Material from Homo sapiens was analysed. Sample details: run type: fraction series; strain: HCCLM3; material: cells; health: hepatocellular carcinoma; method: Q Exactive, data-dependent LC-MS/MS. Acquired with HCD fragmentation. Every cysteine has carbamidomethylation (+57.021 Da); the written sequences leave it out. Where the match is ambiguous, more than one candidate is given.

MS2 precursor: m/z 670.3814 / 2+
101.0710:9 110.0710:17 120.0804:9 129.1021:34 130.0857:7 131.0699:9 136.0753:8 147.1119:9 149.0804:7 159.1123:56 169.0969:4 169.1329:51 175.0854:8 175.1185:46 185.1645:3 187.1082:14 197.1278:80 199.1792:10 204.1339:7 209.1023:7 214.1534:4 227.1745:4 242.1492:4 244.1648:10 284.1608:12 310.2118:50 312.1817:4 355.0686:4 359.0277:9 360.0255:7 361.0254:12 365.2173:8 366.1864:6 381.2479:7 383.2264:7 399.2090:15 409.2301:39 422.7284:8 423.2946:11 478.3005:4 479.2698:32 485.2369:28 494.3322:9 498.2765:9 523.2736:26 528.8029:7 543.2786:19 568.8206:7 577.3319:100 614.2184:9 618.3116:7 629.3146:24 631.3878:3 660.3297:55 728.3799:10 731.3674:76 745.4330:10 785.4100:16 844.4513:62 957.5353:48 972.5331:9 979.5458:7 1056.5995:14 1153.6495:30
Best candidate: SVPVLLAHNPHR (very high, 99%)
Modifications: none; Theoretical neutral mass: 1338.7521 Da; Mass error: -2.8 ppm; Backbone bonds with an ion: 10 of 11; Source protein: Neutral alpha-glucosidase AB (GANAB, Q14697); Residues: 298-309; Observed mass: 1338.748 Da; Residues whose order the peaks leave open: S1-V2
Identified fragments: immonium H = 110.0710, a2 = 159.1123, b2-H2O = 169.0969, internal-VP-CO = 169.1329, y1 = 175.1185, b2 = 187.1082, internal-VP = 197.1278, internal-LL-CO = 199.1792, internal-AH = 209.1023, internal-LL = 227.1745, b3 = 284.1608, internal-PVL = 310.2118, y2 = 312.1817, b4-H2O = 365.2173, y6^2 = 366.1864, b4 = 383.2264, y3 = 409.2301, y7^2 = 422.7284, internal-PVLL = 423.2946, b5-H2O = 478.3005, y8^2 = 479.2698, internal-PVLLA = 494.3322, y4 = 523.2736, y9^2 = 528.8029, y10-NH3^2 = 568.8206, y10^2 = 577.3319, internal-PVLLAH = 631.3878, y5 = 660.3297, y6 = 731.3674, y7 = 844.4513, y8 = 957.5353, y9 = 1056.5995, y10 = 1153.6495